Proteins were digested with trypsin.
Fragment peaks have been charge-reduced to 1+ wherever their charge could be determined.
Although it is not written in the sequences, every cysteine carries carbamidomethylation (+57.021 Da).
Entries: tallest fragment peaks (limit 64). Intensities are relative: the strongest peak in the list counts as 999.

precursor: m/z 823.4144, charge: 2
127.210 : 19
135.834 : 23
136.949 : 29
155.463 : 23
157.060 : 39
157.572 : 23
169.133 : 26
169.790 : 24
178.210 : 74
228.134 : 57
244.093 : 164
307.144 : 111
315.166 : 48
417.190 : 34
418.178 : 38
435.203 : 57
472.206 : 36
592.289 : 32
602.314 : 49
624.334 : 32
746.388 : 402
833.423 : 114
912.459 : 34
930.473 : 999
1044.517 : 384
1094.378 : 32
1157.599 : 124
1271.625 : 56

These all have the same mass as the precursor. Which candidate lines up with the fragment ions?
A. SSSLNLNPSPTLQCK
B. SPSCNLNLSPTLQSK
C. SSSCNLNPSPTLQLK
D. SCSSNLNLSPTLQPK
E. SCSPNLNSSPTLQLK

A fits best. Matched b and y fragment ions: 8 for A, 0 for B, 0 for C, 0 for D and 0 for E.

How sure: confident
Ion assignments:
* 930.473 = y8
* 746.388 = y6
* 1044.517 = y9
* 244.093 = b3-H2O
* 1157.599 = y10
* 833.423 = y7
* 307.144 = y2
* 228.134 = internal LN
* 435.203 = y3
* 602.314 = b6
* 315.166 = internal SLN
* 157.060 = b2-H2O
* 418.178 = y3-NH3
* 472.206 = b5-NH3
* 417.190 = y3-H2O
* 912.459 = y8-H2O
* 624.334 = internal PSPTLQ